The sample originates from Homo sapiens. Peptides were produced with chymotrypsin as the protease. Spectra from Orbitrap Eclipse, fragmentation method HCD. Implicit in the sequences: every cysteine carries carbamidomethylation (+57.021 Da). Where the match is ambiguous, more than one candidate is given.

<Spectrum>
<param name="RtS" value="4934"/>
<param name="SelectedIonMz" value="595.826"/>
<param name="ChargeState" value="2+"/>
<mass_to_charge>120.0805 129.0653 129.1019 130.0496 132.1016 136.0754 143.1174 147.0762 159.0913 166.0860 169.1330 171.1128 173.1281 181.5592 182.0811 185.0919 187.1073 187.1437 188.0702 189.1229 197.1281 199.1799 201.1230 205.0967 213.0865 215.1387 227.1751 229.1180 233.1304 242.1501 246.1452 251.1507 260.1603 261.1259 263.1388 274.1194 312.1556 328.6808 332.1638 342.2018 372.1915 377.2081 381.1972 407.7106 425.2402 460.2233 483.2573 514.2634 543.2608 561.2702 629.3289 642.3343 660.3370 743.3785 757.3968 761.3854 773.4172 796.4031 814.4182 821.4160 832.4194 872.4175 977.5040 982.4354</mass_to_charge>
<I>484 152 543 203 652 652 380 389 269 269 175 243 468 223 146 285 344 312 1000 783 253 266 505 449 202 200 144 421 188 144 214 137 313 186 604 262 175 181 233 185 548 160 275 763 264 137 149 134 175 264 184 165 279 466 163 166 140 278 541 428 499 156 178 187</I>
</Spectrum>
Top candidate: M[+15.9949]IAQTVTAVAGL 99%
Modified residues: oxidation on M1
Elemental formula: C51H91N13O17S
Explained intensity: 28%
Cleavages seen: 10 of 11
From protein: ADP/ATP translocase 2 (SLC25A5, P05141)
Organism: Homo sapiens
Measured neutral mass: 1189.637 Da
Residues whose order the peaks leave open: M1-I2
Assigned peaks: 132.1016 y1, 171.1128 y2-H2O, 189.1229 y2, 197.1281 b2-CH4SO, 233.1304 a2, 242.1501 y3-H2O, 260.1603 y3, 261.1259 b2, 332.1638 b3, 460.2233 b4, 543.2608 b5-H2O, 561.2702 b5, 660.3370 b6, 743.3785 b7-H2O, 761.3854 b7, 814.4182 b8-H2O, 832.4194 b8